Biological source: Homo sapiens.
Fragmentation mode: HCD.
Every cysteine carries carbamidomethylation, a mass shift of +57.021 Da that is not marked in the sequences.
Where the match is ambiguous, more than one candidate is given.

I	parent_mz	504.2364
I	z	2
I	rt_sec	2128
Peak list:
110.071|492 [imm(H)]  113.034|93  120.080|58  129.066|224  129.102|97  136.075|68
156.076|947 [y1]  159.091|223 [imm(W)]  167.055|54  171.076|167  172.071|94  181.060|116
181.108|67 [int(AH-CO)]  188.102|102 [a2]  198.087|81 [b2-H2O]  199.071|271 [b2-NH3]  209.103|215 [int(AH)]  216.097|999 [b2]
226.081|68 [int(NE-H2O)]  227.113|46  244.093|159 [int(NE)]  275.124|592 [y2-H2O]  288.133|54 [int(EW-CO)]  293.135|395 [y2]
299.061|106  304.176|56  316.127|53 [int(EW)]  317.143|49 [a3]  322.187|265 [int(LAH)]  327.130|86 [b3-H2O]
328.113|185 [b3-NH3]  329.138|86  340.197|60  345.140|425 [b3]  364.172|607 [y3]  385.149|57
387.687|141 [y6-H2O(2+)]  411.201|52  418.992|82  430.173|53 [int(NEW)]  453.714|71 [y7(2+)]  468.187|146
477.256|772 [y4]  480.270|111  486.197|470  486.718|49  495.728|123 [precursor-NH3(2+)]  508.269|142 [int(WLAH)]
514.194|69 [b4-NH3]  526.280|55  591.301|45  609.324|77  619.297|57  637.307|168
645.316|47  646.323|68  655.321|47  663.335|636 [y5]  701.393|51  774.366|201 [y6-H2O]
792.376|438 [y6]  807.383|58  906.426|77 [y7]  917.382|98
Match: TNEWLAHH (confidence 0.99)
Chemical formula: C45H62N14O13
Precursor error: -3.8 ppm
Share of listed intensity explained: 75%
Organism: Homo sapiens
Order taken from the database: none